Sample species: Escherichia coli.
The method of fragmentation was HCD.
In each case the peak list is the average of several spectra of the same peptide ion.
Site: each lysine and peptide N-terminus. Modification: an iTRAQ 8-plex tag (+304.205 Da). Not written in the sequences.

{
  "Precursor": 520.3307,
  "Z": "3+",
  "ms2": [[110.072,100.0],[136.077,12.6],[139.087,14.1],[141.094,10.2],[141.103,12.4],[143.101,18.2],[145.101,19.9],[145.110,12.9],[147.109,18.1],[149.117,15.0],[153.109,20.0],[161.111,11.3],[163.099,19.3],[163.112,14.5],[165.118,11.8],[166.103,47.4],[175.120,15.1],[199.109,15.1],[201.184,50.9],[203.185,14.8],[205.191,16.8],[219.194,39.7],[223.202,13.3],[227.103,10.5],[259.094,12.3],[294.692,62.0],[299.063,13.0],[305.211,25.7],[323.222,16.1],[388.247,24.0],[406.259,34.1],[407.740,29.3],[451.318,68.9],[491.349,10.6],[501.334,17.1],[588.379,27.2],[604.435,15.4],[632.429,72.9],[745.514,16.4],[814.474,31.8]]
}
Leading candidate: TLLIPEHK [very strong, 99%]
Mods: only the fixed ones
Matched intensity: 53%
Bond coverage: 5 of 7
Order not shown by the fragments: P5-E6
Fragment assignments: immonium H 110.072 | b3 632.429 | y1 451.318 | y2²⁺ 294.692 | b1 406.259 | y4 814.474 | y4²⁺ 407.740 | y2 588.379 | tag ion 305.211 | b2-H2O 501.334 | b4 745.514 | a3 604.435 | internal PE-CO 199.109 | a2 491.349 | internal PE 227.103